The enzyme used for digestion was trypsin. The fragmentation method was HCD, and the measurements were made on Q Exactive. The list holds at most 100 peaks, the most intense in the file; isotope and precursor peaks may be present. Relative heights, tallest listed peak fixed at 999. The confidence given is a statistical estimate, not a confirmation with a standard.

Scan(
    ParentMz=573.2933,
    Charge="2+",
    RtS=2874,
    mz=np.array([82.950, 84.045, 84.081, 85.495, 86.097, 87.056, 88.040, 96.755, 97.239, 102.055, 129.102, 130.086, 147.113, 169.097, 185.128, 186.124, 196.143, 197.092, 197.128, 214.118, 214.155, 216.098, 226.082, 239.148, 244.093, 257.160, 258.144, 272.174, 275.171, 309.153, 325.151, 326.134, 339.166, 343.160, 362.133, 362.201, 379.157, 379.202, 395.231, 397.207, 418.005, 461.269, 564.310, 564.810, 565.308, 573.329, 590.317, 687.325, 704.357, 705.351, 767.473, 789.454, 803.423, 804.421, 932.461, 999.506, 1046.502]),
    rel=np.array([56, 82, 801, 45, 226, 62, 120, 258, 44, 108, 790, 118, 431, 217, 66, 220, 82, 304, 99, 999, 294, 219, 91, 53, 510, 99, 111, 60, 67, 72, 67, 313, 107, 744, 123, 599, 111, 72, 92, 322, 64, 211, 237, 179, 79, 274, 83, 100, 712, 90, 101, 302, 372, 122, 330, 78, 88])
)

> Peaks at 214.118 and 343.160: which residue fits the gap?
A difference of 129.042 is observed; it matches glutamate (E), residue mass 129.043.

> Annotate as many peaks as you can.
imm(E-H2O)	84.045
imm(K-NH3)	84.081
imm(N)	87.056
imm(E)	102.055
y1-H2O	129.102
y1-NH3	130.086
y1	147.113
a2	186.124
b2-NH3	197.092
b2	214.118
int SQ	216.098
int NE-H2O	226.082
int NE	244.093
y2-H2O	257.160
y2-NH3	258.144
y2	275.171
b3-H2O	325.151
b3-NH3	326.134
b3	343.160
y3	362.201
y4	461.269
y5	590.317
y6-NH3	687.325
y6	704.357
y7	803.423
y7 M+1	804.421
y8	932.461
y9	1046.502

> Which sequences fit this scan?
1) VNEVNEVSQK	very strong

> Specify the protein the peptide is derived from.
SH3 domain-containing protein (TRIADDRAFT_59818, B3S6I6, Trichoplax adhaerens), residues 1131 to 1140.